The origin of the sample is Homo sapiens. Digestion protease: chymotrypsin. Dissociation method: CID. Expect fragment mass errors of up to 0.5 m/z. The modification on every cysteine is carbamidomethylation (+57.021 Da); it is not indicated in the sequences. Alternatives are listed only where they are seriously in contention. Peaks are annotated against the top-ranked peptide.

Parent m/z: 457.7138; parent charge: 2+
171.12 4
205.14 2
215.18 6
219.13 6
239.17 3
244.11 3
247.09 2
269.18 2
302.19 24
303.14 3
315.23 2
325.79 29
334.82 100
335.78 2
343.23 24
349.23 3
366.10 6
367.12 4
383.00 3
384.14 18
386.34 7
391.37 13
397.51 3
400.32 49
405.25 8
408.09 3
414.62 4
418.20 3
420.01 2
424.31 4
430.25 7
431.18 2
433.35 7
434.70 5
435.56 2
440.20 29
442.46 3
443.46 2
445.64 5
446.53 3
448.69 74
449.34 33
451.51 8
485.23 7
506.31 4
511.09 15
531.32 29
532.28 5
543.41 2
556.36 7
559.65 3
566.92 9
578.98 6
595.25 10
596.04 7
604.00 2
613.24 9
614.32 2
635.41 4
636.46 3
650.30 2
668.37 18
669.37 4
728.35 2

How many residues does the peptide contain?
The peptide is 7 residues long.

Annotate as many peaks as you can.
205.14	y1 +W
302.19	y2 +P
430.25	y3 +K
531.32	y4 +T
668.37	y5 +H
334.82	y5++
400.32	y6++ +M
247.09	b2 +DM
384.14	b3 +H
485.23	b4 +T
613.24	b5 +K
650.30	y5-H2O
325.79	y5-H2O++
391.37	y6-H2O++
366.10	b3-H2O
595.25	b5-H2O
219.13	a2
448.69	p-H2O++
431.18	y3 isotope
532.28	y4 isotope
614.32	b5 isotope
669.37	y5 isotope

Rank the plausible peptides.
* DMHTKPW - 99%

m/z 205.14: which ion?
Peak m/z 205.14 -> y1: the last residue (W), charge 1+.

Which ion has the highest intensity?
It is y5++ at m/z 334.82: the last 5 residues (HTKPW), charge 2+.